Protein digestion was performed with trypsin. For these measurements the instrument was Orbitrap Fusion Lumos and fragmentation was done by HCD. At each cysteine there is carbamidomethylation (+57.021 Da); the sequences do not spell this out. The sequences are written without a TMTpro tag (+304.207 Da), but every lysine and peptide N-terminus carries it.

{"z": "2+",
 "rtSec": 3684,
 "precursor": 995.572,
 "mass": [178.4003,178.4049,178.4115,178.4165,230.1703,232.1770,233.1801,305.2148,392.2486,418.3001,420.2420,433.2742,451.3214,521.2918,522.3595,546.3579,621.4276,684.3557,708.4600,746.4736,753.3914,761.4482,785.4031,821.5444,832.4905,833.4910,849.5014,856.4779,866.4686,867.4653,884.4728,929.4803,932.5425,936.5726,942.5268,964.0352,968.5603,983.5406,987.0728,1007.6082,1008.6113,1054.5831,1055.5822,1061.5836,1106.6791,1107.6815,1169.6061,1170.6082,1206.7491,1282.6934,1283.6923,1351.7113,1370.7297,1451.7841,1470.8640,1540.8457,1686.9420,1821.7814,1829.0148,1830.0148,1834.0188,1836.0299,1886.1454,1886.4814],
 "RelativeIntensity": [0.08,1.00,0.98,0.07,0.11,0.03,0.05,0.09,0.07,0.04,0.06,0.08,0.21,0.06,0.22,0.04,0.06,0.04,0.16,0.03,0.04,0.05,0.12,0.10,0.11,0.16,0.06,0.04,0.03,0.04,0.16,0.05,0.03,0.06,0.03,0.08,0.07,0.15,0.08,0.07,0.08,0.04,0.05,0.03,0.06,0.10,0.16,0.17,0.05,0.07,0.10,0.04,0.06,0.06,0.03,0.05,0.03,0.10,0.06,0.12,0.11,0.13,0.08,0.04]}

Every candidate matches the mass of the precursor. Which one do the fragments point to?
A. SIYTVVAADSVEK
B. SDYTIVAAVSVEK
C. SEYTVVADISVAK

Option C, SEYTVVADISVAK. b and y ions matched to peaks: 2 for A, 8 for B and 17 for C.

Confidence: 0.99
Peak annotations: 522.36 -> y2, 451.32 -> y1, 1170.61 -> b8 iso1, 1169.61 -> b8, 884.47 -> b5, 708.46 -> y4, 983.54 -> b6, 785.40 -> b4, 821.54 -> y5, 1283.69 -> b9 iso1, 305.21 -> intact tag, 1008.61 -> y7 iso1, 1282.69 -> b9, 1007.61 -> y7, 392.25 -> b1, 1106.68 -> y8, 621.43 -> y3, 936.57 -> y6, 521.29 -> b2, 1055.58 -> b7 iso1, 1054.58 -> b7, 684.36 -> b3, 1351.71 -> b10-H2O, 856.48 -> a5, 866.47 -> b5-H2O